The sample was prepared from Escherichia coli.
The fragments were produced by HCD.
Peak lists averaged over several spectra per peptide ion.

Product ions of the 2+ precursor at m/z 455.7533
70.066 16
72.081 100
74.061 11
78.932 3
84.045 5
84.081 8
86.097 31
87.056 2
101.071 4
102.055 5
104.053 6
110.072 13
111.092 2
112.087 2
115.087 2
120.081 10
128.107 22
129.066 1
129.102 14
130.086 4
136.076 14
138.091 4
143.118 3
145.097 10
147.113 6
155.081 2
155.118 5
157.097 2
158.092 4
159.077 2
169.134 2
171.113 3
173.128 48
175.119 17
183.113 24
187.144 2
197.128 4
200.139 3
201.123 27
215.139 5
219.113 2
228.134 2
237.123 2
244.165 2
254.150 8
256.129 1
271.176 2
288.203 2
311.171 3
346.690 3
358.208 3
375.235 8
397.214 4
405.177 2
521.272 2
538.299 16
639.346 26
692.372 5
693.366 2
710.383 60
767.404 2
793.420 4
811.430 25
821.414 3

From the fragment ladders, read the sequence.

A neutral mass of 909.492 Da follows from the precursor at m/z 455.7533 with charge 2+.

y series (read from the C-terminus; start 19.018, water plus a proton):
y1 175.119: +156.101 = R
y2 288.203: +113.084 = L/I
y3 375.235: +87.032 = S
y4 538.299: +163.064 = Y
y5 639.346: +101.047 = T
y6 710.383: +71.037 = A
y7 811.430: +101.047 = T
The last y ion falls 99.07 short of MH+, which corresponds to V

VTATYSLR is the matched peptide, and its calculated mass is 909.492 Da. Note that the steps do not separate L from I.

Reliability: 99%
Fragment annotation:
imm. V 72.081
imm. T 74.061
imm. L/I 86.097
imm. R-NH3 112.087
imm. Y 136.076
y1-NH3 158.092
a2 173.128
y1 175.119
b2-H2O 183.113
b2 201.123
a3 244.165
b3-H2O 254.150
y2-NH3 271.176
y2 288.203
y5-H2O^2 311.171
y6-H2O^2 346.690
y3-NH3 358.208
y3 375.235
y7-H2O^2 397.214
y4-NH3 521.272
y4 538.299
y5 639.346
y6-H2O 692.372
y6-H2O+i 693.366
y6 710.383
y7-H2O 793.420
y7 811.430